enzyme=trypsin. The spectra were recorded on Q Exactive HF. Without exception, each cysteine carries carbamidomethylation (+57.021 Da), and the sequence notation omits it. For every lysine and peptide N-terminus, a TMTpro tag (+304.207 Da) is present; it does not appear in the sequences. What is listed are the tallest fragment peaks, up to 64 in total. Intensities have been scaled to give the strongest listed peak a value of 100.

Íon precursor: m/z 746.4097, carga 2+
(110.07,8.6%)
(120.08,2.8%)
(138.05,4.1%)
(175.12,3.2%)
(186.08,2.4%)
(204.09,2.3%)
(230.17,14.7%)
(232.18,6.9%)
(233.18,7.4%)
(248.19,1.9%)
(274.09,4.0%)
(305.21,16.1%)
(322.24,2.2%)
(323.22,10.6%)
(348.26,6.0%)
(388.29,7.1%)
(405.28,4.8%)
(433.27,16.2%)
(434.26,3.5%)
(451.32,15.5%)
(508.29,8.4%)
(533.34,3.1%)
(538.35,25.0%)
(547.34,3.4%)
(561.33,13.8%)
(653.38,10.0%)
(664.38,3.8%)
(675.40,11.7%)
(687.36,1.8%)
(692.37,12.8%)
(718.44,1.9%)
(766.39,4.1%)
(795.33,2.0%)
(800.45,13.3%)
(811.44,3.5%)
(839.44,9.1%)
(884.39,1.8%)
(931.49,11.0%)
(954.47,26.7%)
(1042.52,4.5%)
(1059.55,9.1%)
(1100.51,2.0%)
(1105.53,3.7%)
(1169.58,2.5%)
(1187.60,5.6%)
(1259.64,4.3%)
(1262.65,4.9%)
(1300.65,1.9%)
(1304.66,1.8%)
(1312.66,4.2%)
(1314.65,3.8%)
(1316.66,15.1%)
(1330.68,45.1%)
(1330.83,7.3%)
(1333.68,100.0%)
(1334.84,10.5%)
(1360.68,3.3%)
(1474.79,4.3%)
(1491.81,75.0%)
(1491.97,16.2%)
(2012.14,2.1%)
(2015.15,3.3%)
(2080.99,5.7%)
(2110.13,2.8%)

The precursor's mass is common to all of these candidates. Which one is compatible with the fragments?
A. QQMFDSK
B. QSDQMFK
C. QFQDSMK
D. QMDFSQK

Choose A, QQMFDSK. Counting the matched b and y ions gives 11 for A, 3 for B, 3 for C and 3 for D.

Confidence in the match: confident
Peak identities:
imm. F 120.08
tag ion 305.21
a1 405.28
b1 433.27
y1 451.32
a2 533.34
y2 538.35
b2 561.33
y3 653.38
a3 664.38
b3 692.37
y4 800.45
a4 811.44
b4 839.44
y5 931.49
b5 954.47
y6-NH3 1042.52
y6 1059.55
p 1491.81